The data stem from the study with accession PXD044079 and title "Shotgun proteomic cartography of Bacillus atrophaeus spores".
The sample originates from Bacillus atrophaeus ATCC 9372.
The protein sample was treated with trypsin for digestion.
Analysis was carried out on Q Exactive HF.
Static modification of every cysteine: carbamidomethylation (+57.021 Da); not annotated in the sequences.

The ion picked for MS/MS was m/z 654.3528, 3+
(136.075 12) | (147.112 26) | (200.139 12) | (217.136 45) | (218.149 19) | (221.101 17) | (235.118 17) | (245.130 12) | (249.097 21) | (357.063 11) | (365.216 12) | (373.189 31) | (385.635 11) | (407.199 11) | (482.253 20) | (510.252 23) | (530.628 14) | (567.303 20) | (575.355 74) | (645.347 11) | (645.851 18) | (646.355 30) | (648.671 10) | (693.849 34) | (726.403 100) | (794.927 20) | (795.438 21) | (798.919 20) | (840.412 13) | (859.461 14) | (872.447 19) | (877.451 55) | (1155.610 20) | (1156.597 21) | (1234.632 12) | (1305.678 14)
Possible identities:
- MLQHPAKPDRPDPLFAK [near certain, 99%]
Calculated monoisotopic mass: 1960.0353 Da
Mass error: +0.7 ppm
Cleavages seen: 8 of 16
From protein: Manganese-containing catalase (BATR1942_20945, A0ABN3ZG85)
Species: Bacillus atrophaeus
Observed mass: 1960.037 Da
Order taken from the database: M1-L2, P5-K7, P8-D12, P13-L14
Matched peaks: 147.112 [y1] | 200.139 [y2-18] | 217.136 [a2] | 218.149 [y2] | 235.118 [int. HP] | 245.130 [b2] | 365.216 [y3] | 373.189 [b3] | 482.253 [a4] | 510.252 [b4] | 575.355 [y5] | 648.671 [precursor-17(3+)] | 693.849 [b12(2+)] | 726.403 [y13(2+)] | 794.927 [y14(2+)] | 798.919 [b14(2+)] | 872.447 [b15(2+)] | 1155.610 [y10] | 1156.597 [b10-18]